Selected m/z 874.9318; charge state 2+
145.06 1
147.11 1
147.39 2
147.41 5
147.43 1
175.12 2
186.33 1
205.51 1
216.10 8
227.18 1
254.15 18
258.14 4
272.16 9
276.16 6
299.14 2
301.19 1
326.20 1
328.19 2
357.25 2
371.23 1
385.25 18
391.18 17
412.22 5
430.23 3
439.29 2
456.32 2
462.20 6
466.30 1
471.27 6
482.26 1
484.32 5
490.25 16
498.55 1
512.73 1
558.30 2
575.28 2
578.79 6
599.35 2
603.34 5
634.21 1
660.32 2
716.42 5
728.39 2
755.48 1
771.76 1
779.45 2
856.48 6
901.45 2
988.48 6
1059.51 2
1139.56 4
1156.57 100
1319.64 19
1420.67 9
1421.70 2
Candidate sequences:
1. SGALTYPASSQQSPAQR - 99%
Modifications: none
Theoretical neutral mass: 1747.8489 Da
Error: +0.1 ppm
Share of listed intensity explained: 53%
Cleavages seen: 11 of 16
Protein: Hsp70-binding protein 1 (LOC113495605, A0A7E5VPK9)
Neutral mass: 1747.849 Da
Ions assigned: 145.06 b2; 175.12 y1; 216.10 b3; 412.22 b5-H2O; 430.23 b5; 471.27 y4; 558.30 y5; 575.28 b6-H2O; 578.79 y11 2+; 660.32 y12 2+; 901.45 y8; 988.48 y9; 1059.51 y10; 1139.56 y11-NH3; 1156.57 y11; 1319.64 y12; 1420.67 y13

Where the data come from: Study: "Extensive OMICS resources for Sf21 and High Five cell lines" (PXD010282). Organisms in this study: Spodoptera frugiperda and Trichoplusia ni. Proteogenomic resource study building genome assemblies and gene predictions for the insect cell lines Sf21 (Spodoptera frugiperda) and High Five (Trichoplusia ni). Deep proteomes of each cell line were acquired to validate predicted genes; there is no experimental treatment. Experimental condition: strain: High Five; material: cells; extract: tryptic peptides, high pH reversed-phase prefractionated; method: MaxQuant Andromeda peak list, HCD FTMS. Enzymatic digestion was performed using trypsin. Where isotope peaks gave a fragment's charge, it was converted to its singly charged m/z.